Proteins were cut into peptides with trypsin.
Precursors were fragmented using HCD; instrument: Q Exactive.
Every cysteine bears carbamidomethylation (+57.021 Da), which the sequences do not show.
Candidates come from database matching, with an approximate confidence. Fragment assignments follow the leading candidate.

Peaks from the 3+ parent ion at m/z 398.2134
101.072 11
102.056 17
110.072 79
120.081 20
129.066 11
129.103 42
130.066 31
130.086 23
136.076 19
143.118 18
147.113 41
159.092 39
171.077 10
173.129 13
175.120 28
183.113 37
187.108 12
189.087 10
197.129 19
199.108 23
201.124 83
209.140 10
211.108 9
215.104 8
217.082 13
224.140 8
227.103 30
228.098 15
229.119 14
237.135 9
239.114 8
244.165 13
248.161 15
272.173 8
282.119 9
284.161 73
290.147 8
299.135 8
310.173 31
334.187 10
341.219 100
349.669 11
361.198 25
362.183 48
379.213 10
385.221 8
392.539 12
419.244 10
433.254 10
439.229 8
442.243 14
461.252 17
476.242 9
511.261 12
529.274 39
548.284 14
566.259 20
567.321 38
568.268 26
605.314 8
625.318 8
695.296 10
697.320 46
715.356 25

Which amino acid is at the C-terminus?
K, that is, lysine.

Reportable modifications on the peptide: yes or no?
None to report.

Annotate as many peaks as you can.
147.113 y1 +K, 248.161 y2 +T, 385.221 y3 +H, 442.243 y4 +G, 529.274 y5 +S, 715.356 y6 +W, 476.242 y8^2 +HV, 379.213 b3 +QIH, 129.103 y1-H2O, 130.086 y1-NH3, 511.261 y5-H2O, 349.669 y6-NH3^2, 224.140 b2-H2O, 361.198 b3-H2O, 362.183 b3-NH3, 461.252 b4-NH3, 101.072 a1, 392.539 p-NH3^3, 282.119 int SGH, 110.072 imm(H), 159.092 imm(W)

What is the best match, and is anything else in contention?
1. QIHVWSGHTK: 0.99

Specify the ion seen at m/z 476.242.
Ion: y8^2. m/z: 476.242. Corresponds to the last 8 residues (HVWSGHTK), charge 2+.

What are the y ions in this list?
y1, y2, y3, y4, y5, y6 and y8.

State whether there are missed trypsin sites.
No site was missed.

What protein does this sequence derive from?
Pre-mRNA-processing factor 17 (CDC40, O60508, Homo sapiens), residues 280 to 289; it is shared, with other genes numbering 7.